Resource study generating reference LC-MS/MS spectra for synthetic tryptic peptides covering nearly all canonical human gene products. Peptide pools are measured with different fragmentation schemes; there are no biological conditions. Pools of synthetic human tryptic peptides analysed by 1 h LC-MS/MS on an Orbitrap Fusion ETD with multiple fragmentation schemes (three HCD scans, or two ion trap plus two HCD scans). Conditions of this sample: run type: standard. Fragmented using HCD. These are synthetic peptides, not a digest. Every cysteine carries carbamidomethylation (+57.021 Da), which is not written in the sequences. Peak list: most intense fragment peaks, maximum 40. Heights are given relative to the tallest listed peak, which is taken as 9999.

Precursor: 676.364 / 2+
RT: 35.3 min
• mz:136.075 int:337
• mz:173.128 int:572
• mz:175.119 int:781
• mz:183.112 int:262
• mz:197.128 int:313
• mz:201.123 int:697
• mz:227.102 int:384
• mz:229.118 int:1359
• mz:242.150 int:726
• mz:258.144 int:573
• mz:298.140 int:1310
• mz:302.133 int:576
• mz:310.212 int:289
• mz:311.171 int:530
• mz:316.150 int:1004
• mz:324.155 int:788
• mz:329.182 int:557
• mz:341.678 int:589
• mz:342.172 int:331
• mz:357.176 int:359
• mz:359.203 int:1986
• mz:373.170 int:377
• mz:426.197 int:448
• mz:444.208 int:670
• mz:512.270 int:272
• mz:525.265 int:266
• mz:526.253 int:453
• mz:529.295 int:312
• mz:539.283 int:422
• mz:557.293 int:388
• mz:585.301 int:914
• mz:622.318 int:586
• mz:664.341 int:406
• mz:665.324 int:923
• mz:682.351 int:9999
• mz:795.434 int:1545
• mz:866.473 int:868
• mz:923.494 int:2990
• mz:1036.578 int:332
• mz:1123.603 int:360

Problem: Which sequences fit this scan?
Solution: LDSLGALPPEPSR
Assignment confidence: 99%
Alternatives: none

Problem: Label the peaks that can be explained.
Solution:
175.119,y1
201.123,a2
227.102,int. PE
229.118,b2
242.150,int. LGA
258.144,int. SLG
298.140,b3-H2O
316.150,b3
324.155,int. PPE
329.182,int. SLGA
341.678,y6 2+
359.203,y3
373.170,int. DSLG
529.295,a6
539.283,b6-H2O
557.293,b6
585.301,y5
664.341,y6-H2O
665.324,y6-NH3
682.351,y6
795.434,y7
866.473,y8
923.494,y9
1036.578,y10
1123.603,y11

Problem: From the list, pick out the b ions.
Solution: b2, b3 and b6.

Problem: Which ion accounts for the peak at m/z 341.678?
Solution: Assignment for m/z 341.678: y6 2+, i.e. the last 6 residues (PPEPSR), charge 2+.

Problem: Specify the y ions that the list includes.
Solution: y1, y3, y5, y6, y7, y8, y9, y10 and y11.